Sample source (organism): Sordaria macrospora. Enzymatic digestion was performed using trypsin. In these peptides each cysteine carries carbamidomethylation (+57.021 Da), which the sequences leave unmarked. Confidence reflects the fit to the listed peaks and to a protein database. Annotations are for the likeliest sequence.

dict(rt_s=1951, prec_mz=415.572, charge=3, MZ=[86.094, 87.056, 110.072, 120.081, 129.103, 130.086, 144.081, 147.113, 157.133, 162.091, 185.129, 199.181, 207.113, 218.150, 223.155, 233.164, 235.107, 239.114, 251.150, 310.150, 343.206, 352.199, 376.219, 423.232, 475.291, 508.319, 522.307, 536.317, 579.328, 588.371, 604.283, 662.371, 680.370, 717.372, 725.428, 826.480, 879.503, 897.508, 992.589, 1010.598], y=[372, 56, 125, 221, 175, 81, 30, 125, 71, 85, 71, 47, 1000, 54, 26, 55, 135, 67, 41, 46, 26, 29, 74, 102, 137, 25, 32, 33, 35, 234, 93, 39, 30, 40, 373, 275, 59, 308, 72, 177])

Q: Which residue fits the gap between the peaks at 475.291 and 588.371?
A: The interval measures 113.080 and matches leucine or isoleucine (L/I), residue mass 113.084.

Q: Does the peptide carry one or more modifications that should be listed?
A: None.

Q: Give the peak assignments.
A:
  147.11 y1 +K
  218.15 y2 +A
  376.22 y4 +SA
  475.29 y5 +V
  588.37 y6 +I
  725.43 y7 +H
  826.48 y8 +T
  897.51 y9 +A
  1010.60 y10 +I
  235.11 b2 +SF
  129.10 y1-H2O
  130.09 y1-NH3
  879.50 y9-H2O
  992.59 y10-H2O
  207.11 a2
  157.13 int. IA-CO
  185.13 int. IA
  223.16 int. HI-CO
  239.11 int. TH
  251.15 int. HI
  310.15 int. ATH
  352.20 int. THI
  423.23 int. IATH
  86.09 L/I immonium
  110.07 H immonium
  120.08 F immonium

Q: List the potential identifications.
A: SFIATHIVSAAK
Reliability: confident